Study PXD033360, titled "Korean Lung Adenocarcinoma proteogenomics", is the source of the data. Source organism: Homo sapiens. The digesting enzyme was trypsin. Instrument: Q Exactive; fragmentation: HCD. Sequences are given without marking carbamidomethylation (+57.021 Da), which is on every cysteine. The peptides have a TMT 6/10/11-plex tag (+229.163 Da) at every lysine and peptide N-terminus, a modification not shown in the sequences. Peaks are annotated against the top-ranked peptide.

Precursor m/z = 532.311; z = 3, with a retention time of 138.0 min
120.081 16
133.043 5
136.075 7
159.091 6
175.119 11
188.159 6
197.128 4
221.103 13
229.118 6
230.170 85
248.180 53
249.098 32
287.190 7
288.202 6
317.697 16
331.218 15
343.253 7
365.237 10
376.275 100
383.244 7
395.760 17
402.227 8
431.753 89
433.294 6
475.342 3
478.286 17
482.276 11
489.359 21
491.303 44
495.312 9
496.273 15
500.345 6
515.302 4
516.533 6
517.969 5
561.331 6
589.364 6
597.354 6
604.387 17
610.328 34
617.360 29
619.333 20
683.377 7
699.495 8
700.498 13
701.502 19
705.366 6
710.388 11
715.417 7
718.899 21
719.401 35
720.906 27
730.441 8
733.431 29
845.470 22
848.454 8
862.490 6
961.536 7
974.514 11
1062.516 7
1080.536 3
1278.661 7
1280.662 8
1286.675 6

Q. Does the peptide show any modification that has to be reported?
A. Modified: yes (deamidation on N5).

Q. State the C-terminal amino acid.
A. Lysine [K].

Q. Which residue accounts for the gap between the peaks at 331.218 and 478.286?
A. A residue mass of 147.068, that of phenylalanine (F), matches the observed gap of 147.068.

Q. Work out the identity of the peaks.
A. 376.275 -> y1, 491.303 -> y2, 604.387 -> y3, 733.431 -> y4, 848.454 -> y5, 961.536 -> y6, 331.218 -> b1, 478.286 -> b2, 317.697 -> b3(2+), 862.490 -> b5, 431.753 -> b5(2+), 496.273 -> b6(2+), 610.328 -> b8(2+), 715.417 -> y4-H2O, 617.360 -> b3-NH3, 730.441 -> b4-NH3, 365.237 -> b4-H2O(2+), 845.470 -> b5-NH3, 974.514 -> b6-NH3, 229.118 -> int. LN(+0.98), 120.081 -> immonium F, 230.170 -> tag ion

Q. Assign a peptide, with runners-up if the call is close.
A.
  TFRLN(+0.98)EIDK, 99%

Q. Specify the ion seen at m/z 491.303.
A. m/z 491.303 is assigned as y2, that is, the last 2 residues (DK), charge 1+.